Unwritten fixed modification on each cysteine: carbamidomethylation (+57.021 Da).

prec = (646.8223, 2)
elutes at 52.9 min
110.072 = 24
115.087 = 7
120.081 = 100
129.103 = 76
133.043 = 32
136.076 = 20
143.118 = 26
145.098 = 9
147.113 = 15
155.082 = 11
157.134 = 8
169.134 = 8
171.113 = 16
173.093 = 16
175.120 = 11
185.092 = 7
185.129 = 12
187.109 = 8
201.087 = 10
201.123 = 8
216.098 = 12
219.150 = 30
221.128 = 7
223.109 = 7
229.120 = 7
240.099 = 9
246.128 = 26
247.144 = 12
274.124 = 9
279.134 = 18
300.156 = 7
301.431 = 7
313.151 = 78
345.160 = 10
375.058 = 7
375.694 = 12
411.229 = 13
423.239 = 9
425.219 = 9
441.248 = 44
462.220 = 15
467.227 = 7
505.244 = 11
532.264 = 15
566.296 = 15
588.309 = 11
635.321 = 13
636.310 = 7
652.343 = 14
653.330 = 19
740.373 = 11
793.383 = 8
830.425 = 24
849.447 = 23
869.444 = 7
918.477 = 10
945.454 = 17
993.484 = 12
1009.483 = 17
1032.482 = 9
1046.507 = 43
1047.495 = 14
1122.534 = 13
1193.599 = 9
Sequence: VFTDGQINWGR, very high, 99%
Chemical formula: C58H85N17O17 | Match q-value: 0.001 | Organism: Danio rerio | Order not shown by the fragments: V1-F2, G5-I7, N8-G10
Peak labels: 120.081 imm(F); 175.120 y(1); 219.150 a(2); 247.144 b(2); 532.264 y(4); 830.425 y(7); 945.454 y(8); 1046.507 y(9)

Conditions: The sample was obtained from Danio rerio. Experimental condition: material: gastrointestinal tract. Proteolysis: trypsin. Tandem mass spectra were obtained on Q Exactive HF by means of HCD fragmentation.